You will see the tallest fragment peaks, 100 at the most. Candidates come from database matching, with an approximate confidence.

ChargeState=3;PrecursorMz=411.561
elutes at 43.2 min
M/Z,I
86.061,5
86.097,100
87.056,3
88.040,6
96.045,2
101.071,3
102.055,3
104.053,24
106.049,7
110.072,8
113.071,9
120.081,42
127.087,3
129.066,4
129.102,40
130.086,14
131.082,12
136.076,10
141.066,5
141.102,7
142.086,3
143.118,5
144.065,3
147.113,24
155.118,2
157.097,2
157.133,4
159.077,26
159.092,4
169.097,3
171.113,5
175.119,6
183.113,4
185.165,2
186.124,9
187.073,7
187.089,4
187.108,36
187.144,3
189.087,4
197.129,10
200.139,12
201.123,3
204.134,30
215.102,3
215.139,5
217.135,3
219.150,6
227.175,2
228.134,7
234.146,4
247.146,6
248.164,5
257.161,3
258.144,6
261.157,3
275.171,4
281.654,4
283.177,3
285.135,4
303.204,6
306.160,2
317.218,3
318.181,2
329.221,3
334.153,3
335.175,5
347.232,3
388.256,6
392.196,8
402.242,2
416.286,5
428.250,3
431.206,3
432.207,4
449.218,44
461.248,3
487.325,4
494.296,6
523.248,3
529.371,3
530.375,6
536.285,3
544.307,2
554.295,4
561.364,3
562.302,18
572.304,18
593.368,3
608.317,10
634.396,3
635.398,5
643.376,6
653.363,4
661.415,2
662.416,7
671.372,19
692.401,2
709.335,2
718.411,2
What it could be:
#1 KGELSGVLGGMGK	near certain
Matched intensity: 55%; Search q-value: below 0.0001; Protein: Phenylalanine--tRNA ligase alpha subunit (pheS, Q1D6E0); Protein positions: 36-48; Protein's organism: Myxococcus xanthus; Precursor neutral mass: 1231.661 Da; Order not fixed by the main ion series: K1-G2, E3-L4
Peaks accounted for: imm. L/I 86.097 | imm. E 102.055 | imm. M 104.053 | y_1-H2O 129.102 | y_1-NH3 130.086 | int. LG-CO 143.118 | y_1 147.113 | int. GV 157.097 | b_2-NH3 169.097 | int. LG 171.113 | int. LS-H2O 183.113 | b_2 186.124 | y_2-NH3 187.108 | int. LS 201.123 | y_2 204.134 | int. LGG 228.134 | b_5²⁺ 258.144 | y_6²⁺ 281.654 | y_3 335.175 | y_4 392.196 | b_4 428.250 | y_5 449.218 | a_6 544.307 | b_6-H2O 554.295 | y_6 562.302 | b_6 572.304 | a_7 643.376 | b_7-H2O 653.363 | b_7 671.372
Likely also present: DAFVALGK, charge 2, m/z 410.73; its peaks: b_2 187.073 | y_3 317.218 | y_4 388.256 | y_5 487.325 | y_6 634.396

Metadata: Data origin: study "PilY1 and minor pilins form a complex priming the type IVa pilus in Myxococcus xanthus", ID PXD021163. Sample organism: Myxococcus xanthus DK 1622. Experimental condition: strain: DK1622 derivative. Proteins were cut into peptides with trypsin. Instrument: Q Exactive.